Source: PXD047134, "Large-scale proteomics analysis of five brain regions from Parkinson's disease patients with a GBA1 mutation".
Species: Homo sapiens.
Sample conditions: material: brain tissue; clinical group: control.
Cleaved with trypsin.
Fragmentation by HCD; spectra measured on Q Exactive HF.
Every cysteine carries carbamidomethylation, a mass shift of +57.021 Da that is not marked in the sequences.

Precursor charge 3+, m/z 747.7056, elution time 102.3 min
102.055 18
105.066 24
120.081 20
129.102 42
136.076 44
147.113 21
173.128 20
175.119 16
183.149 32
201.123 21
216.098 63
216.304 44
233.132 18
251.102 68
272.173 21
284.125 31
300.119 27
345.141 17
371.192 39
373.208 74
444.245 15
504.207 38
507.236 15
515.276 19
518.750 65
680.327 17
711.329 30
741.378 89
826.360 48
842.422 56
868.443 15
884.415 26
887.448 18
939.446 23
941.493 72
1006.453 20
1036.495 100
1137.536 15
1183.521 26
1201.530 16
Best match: YGPGEPSPVSETVVTPEAAPEK
Certainty: 90%
Chemical formula: C99H153N23O36
Monoisotopic mass: 2240.0849 Da
Share of listed intensity explained: 45%
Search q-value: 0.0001
Protein's organism: Homo sapiens
Order not fixed by the main ion series: Y1-E5, P6-V9, S10-T12, P16-E17, P20-E21
Identified fragments: 147.113 -> y1 | 373.208 -> y3 | 444.245 -> y4 | 515.276 -> y5 | 741.378 -> y7 | 371.192 -> y7^2 | 842.422 -> y8 | 941.493 -> y9 | 504.207 -> b5 | 884.415 -> b9 | 1201.530 -> b12 | 129.102 -> y1-18 | 1183.521 -> b12-18 | 284.125 -> int PGE | 102.055 -> imm(E) | 136.076 -> imm(Y)